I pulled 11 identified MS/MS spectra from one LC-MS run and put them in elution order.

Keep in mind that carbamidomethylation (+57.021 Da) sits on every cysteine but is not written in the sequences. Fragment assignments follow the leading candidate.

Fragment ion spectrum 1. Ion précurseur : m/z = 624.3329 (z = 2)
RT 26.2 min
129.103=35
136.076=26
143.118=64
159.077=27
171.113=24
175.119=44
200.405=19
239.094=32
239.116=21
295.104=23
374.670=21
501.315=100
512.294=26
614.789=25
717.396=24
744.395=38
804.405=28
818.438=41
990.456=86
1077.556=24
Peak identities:
175.119: y(1)+ +R
501.315: y(4)+ +PTK
717.396: y(6)+ +TD
818.438: y(7)+ +T
1077.556: y(10)+ +TGT
171.113: b(2)+ +GI
143.118: a(2)+
159.077: internal TG
Rank 1: GITGTTTDPTKR
Probability correct: 0.90
PTMs: none | Precursor mass error: -0.4 ppm | Intensity explained: 48% | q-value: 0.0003

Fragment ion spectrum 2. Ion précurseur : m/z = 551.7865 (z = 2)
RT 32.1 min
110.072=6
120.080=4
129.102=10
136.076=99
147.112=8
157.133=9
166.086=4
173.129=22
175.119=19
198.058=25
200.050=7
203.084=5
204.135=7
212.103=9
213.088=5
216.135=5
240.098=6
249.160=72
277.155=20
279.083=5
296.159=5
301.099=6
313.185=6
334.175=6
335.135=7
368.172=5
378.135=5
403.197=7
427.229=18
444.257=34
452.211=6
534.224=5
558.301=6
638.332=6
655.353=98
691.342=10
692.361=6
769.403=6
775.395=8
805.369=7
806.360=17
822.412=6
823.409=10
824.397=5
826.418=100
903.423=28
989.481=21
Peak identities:
175.119: y(1)+ +R
444.257: y(4)+ +PAT
558.301: y(5)+ +N
655.353: y(6)+ +P
769.403: y(7)+ +N
826.418: y(8)+ +G
989.481: y(9)+ +Y
277.155: b(2)+ +LY
334.175: b(3)+ +G
427.229: y(4)-NH3+
638.332: y(6)-NH3+
249.160: a(2)+
212.103: internal NP
335.135: internal YGN
136.076: imm. Y
Rank 1: LYGNPNPATR
Probability correct: 0.99
PTMs: none | Precursor mass error: +1.6 ppm | Intensity explained: 66% | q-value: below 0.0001

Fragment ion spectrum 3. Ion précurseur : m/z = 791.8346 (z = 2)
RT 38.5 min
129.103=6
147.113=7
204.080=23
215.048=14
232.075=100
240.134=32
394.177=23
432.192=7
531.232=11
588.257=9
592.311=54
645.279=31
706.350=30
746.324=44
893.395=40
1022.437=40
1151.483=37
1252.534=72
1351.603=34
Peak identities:
147.113: y(1)+ +K
394.177: y(3)+ +CS
531.232: y(4)+ +H
588.257: y(5)+ +G
645.279: y(6)+ +G
746.324: y(7)+ +T
893.395: y(8)+ +F
1022.437: y(9)+ +E
1151.483: y(10)+ +E
1252.534: y(11)+ +T
1351.603: y(12)+ +V
232.075: b(2)+ +AC
432.192: b(4)+ +VT
129.103: y(1)-H2O+
204.080: a(2)+
Rank 1: ACVTEEFTGGHCSK
Probability correct: 0.99
PTMs: only the fixed ones | Precursor mass error: -0.3 ppm | Intensity explained: 79% | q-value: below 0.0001

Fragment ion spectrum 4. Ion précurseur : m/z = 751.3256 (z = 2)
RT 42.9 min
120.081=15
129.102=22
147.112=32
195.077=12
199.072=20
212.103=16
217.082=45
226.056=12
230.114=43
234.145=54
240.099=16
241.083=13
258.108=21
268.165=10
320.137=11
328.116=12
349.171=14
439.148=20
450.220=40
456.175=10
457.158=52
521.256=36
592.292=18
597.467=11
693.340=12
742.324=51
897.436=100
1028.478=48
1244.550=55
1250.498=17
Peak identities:
147.112: y(1)+ +K
234.145: y(2)+ +S
349.171: y(3)+ +D
450.220: y(4)+ +T
521.256: y(5)+ +A
592.292: y(6)+ +A
693.340: y(7)+ +T
897.436: y(9)+ +FG
1028.478: y(10)+ +M
1244.550: y(12)+ +SE
258.108: b(2)+ +QE
129.102: y(1)-H2O+
240.099: b(2)-H2O+
241.083: b(2)-NH3+
328.116: b(3)-NH3+
456.175: b(4)-H2O+
457.158: b(4)-NH3+
1250.498: b(12)-H2O+
230.114: a(2)+
742.324: parent-H2O++
199.072: internal ES-H2O
217.082: internal ES
120.081: imm. F
Rank 1: QESEMFGTAATDSK
Probability correct: 0.99
PTMs: none | Precursor mass error: -2.4 ppm | Intensity explained: 89% | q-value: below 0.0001

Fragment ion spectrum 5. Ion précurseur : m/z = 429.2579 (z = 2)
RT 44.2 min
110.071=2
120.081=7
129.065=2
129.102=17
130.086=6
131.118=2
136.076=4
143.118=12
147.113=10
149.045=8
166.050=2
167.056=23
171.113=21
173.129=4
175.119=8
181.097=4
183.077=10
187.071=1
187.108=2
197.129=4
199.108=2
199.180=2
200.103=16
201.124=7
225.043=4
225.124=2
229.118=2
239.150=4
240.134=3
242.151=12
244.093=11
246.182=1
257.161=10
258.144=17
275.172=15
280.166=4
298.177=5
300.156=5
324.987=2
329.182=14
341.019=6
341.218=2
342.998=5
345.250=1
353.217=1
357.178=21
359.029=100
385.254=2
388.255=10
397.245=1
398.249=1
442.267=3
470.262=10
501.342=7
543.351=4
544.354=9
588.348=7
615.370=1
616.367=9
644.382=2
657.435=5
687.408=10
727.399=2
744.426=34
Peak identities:
147.113: y(1)+ +K
275.172: y(2)+ +Q
388.255: y(3)+ +I
501.342: y(4)+ +I
616.367: y(5)+ +D
687.408: y(6)+ +A
744.426: y(7)+ +G
171.113: b(2)+ +LG
242.151: b(3)+ +A
357.178: b(4)+ +D
470.262: b(5)+ +I
129.102: y(1)-H2O+
130.086: y(1)-NH3+
257.161: y(2)-H2O+
258.144: y(2)-NH3+
727.399: y(7)-NH3+
143.118: a(2)+
329.182: a(4)+
442.267: a(5)+
244.093: internal GAD
300.156: internal ADI
Rank 1: LGADIIQK
Probability correct: 0.99
PTMs: none | Precursor mass error: -0.7 ppm | Intensity explained: 47% | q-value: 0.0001

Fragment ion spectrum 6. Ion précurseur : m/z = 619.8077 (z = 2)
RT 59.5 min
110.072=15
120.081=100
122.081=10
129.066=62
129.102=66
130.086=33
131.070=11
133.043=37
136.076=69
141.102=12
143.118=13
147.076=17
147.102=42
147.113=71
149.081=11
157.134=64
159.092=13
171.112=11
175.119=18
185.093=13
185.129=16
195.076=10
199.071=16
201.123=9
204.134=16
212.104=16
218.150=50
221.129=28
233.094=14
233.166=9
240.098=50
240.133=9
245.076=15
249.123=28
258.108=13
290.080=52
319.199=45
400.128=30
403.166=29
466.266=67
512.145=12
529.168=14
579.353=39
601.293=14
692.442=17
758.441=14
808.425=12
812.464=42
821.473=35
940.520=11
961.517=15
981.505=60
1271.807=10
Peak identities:
147.113: y(1)+ +K
218.150: y(2)+ +A
319.199: y(3)+ +T
466.266: y(4)+ +F
579.353: y(5)+ +I
692.442: y(6)+ +L
821.473: y(7)+ +E
981.505: y(8)+ +C
258.108: b(2)+ +EQ
129.102: y(1)-H2O+
130.086: y(1)-NH3+
201.123: y(2)-NH3+
240.098: b(2)-H2O+
400.128: b(3)-H2O+
529.168: b(4)-H2O+
221.129: internal FT-CO
249.123: internal FT
290.080: internal CE
403.166: internal CEL
120.081: imm. F
133.043: imm. C(cam)
Rank 1: EQCELIFTAK
Probability correct: 0.99
PTMs: only the fixed ones | Precursor mass error: -0.3 ppm | Intensity explained: 58% | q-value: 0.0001

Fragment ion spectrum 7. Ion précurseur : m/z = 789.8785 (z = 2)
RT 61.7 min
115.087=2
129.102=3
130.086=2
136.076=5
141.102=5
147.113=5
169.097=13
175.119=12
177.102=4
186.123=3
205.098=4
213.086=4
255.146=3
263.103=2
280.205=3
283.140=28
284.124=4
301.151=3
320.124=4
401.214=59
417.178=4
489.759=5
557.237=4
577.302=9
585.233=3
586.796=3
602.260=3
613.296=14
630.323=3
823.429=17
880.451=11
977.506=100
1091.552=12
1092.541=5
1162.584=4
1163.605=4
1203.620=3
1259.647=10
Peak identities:
175.119: y(1)+ +R
401.214: y(3)+ +PE
613.296: y(5)+ +PD
823.429: y(7)+ +PL
880.451: y(8)+ +G
977.506: y(9)+ +P
1091.552: y(10)+ +N
1162.584: y(11)+ +A
1259.647: y(12)+ +P
630.323: y(12)++
205.098: b(2)+ +GF
320.124: b(3)+ +D
417.178: b(4)+ +P
602.260: b(6)+ +AN
585.233: b(6)-NH3+
177.102: a(2)+
141.102: internal PA-CO
169.097: internal PA
213.086: internal DP
263.103: internal FD
283.140: internal PAN
284.124: internal DPA
577.302: internal PGPLPD
Rank 1: GFDPANPGPLPDPER
Probability correct: 0.99
PTMs: none | Precursor mass error: -3.1 ppm | Intensity explained: 86% | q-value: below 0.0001

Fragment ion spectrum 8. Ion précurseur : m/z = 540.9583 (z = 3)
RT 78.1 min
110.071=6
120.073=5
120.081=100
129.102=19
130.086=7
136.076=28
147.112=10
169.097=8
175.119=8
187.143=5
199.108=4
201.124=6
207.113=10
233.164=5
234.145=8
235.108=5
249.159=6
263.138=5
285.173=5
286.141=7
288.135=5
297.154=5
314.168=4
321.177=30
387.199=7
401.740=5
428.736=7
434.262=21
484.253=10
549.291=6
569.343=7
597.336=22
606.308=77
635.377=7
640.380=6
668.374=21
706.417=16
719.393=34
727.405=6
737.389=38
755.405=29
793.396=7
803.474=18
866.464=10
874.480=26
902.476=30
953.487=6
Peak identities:
147.112: y(1)+ +K
234.145: y(2)+ +S
321.177: y(3)+ +S
434.262: y(4)+ +I
549.291: y(5)+ +D
606.308: y(6)+ +G
719.393: y(7)+ +L
866.464: y(8)+ +F
953.487: y(9)+ +S
387.199: b(3)+ +TRE
484.253: b(4)+ +P
597.336: b(5)+ +I
668.374: b(6)+ +A
755.405: b(7)+ +S
902.476: b(8)+ +F
129.102: y(1)-H2O+
130.086: y(1)-NH3+
737.389: b(7)-H2O+
569.343: a(5)+
640.380: a(6)+
874.480: a(8)+
201.124: internal IS
207.113: internal SF-CO
235.108: internal SF
286.141: internal LGD
120.081: imm. F
Rank 1: TREPIASFLGDISSK
Probability correct: 0.99
PTMs: none | Precursor mass error: +0.7 ppm | Intensity explained: 77% | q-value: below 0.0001

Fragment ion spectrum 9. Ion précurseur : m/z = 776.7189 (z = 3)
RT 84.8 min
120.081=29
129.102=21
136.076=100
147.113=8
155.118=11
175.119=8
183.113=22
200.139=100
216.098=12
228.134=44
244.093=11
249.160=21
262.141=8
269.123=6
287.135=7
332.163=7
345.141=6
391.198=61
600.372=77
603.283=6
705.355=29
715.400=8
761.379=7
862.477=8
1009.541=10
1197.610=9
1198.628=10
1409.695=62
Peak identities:
147.113: y(1)+ +K
262.141: y(2)+ +D
600.372: y(5)+ +PLK
715.400: y(6)+ +D
862.477: y(7)+ +F
1009.541: y(8)+ +F
1197.610: y(10)+ +TS
1409.695: y(12)+ +PD
705.355: y(12)++
228.134: b(2)+ +NL
391.198: b(3)+ +Y
129.102: y(1)-H2O+
200.139: a(2)+
216.098: internal TN
244.093: internal NE
269.123: internal ATN-H2O
287.135: internal ATN
345.141: internal TNE
120.081: imm. F
136.076: imm. Y
Rank 1: NLYIATNEPDTSFFDPLKDK
Probability correct: 0.99
PTMs: none | Precursor mass error: +1.2 ppm | Intensity explained: 87% | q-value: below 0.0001

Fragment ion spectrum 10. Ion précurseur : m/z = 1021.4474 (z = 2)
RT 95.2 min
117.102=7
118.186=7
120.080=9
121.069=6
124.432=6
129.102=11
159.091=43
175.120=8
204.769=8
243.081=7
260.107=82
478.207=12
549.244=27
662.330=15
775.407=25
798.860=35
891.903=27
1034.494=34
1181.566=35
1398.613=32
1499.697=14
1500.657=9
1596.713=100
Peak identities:
175.120: y(1)+ +R
478.207: y(4)+ +GMD
549.244: y(5)+ +A
662.330: y(6)+ +L
775.407: y(7)+ +I
1034.494: y(10)+ +GSD
1181.566: y(11)+ +F
1398.613: y(13)+ +GC
1596.713: y(15)+ +PT
798.860: y(15)++
891.903: y(16)++ +W
260.107: b(2)+ +VC
120.080: imm. F
159.091: imm. W
Rank 1: VCWPTGCFGSDILAGMDR
Probability correct: 0.99
PTMs: only the fixed ones | Precursor mass error: -2.6 ppm | Intensity explained: 87% | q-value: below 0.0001

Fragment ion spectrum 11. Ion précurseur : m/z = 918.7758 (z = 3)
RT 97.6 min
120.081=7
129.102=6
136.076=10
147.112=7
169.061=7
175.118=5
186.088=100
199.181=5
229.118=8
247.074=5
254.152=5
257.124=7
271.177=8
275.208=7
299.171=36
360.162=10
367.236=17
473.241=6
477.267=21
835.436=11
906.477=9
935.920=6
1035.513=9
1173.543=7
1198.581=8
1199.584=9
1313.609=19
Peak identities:
147.112: y(1)+ +K
275.208: y(2)+ +K
477.267: y(4)+ +SD
835.436: y(7)+ +NML
906.477: y(8)+ +A
1035.513: y(9)+ +E
1198.581: y(10)+ +Y
1313.609: y(11)+ +D
935.920: y(16)++
186.088: b(2)+ +AN
299.171: b(3)+ +I
129.102: y(1)-H2O+
169.061: b(2)-NH3+
271.177: a(3)+
229.118: internal ID
247.074: internal DM
360.162: internal IDM
473.241: internal IIDM
136.076: imm. Y
1199.584: y(10)+ isotope
Rank 1: ANIIDMLLSNNNQDYEANMLSDKK
Probability correct: 0.90
PTMs: none | Precursor mass error: +2.0 ppm | Intensity explained: 85% | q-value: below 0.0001

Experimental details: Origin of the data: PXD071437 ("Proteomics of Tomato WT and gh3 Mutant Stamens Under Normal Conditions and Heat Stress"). Species of origin: Solanum lycopersicum. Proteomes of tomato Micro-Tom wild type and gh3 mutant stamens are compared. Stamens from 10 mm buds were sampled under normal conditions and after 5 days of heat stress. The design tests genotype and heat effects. Sample details: strain: Micro-Tom; material: stamens from 10 mm floral buds. Enzymatic digestion was performed using trypsin. Acquired on Q Exactive.